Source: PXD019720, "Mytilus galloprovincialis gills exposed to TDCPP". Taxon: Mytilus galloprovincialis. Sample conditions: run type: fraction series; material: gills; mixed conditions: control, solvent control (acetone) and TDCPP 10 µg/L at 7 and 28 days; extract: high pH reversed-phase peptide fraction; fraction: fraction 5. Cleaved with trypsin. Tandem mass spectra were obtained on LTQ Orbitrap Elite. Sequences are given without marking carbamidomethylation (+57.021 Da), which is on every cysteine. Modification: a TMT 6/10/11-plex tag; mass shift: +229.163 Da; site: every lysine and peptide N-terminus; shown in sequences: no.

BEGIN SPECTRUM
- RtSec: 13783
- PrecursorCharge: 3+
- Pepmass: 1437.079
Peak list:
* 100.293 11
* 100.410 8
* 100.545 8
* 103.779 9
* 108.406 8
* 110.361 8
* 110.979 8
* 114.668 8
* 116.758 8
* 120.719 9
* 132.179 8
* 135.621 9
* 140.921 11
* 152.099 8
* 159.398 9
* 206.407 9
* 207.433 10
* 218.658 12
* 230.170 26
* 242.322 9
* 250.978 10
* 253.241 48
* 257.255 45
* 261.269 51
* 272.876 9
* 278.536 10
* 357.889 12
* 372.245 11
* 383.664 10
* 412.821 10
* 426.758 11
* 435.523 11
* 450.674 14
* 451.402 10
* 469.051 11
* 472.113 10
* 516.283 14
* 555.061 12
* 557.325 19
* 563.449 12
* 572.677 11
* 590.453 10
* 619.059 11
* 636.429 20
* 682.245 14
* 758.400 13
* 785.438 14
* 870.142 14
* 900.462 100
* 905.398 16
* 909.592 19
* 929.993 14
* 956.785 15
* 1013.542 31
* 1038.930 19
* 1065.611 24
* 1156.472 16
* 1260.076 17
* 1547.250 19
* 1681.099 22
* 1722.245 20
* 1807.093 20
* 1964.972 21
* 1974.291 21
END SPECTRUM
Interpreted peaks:
| m/z | ion |
|---|---|
| 636.429 | y3 +LFK |
| 1065.611 | y8 |
| 372.245 | b2 +AA |
| 557.325 | b4 +QG |
| 785.438 | b6 +ID |
| 900.462 | b7 +D |
| 1013.542 | b8 +I |
| 516.283 | int PFGIT |
| 230.170 | cleaved tag |
Peptide matches:
* AAQGIDDIPFGITSNTDIFKEYEMESDGVALFK: 60%